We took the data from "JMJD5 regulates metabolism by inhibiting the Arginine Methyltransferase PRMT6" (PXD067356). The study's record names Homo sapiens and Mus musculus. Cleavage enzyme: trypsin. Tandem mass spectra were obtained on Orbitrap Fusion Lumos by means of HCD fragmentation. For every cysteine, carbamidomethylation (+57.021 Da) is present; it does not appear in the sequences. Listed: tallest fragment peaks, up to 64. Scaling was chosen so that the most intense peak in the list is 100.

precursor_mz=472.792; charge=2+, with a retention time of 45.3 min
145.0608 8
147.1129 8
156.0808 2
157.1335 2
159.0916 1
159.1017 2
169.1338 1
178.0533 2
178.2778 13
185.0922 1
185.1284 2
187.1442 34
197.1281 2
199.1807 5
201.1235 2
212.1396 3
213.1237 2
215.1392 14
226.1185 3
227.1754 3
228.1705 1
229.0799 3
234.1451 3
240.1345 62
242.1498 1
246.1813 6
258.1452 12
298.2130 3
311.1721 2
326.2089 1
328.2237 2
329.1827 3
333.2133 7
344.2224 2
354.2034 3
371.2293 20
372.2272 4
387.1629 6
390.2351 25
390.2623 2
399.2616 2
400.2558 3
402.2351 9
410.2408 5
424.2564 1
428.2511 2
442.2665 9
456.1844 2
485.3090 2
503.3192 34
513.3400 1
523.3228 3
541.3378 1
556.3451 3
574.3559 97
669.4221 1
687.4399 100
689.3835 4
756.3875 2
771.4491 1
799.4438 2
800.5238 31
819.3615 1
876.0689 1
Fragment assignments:
147.1129,y1+
246.1813,y2+
333.2133,y3+
390.2351,y4+
503.3192,y5+
574.3559,y6+
687.4399,y7+
344.2224,y7++
800.5238,y8+
145.0608,b1+
258.1452,b2+
371.2293,b3+
442.2665,b4+
228.1705,y2-H2O+
372.2272,y4-H2O+
485.3090,y5-H2O+
556.3451,y6-H2O+
240.1345,b2-H2O+
424.2564,b4-H2O+
157.1335,int(LA-CO)
185.1284,int(LA)
199.1807,int(LL-CO)
227.1754,int(LL)
242.1498,int(ALG)
298.2130,int(LLA)
329.1827,int(ALGS)
Sequences that fit:
1) (+43.01)-TLLALGSVK (good)
Formula: C42H77N11O13
Theoretical neutral mass: 943.5702 Da
Backbone bonds with an ion: 8 of 8
Organism: Homo sapiens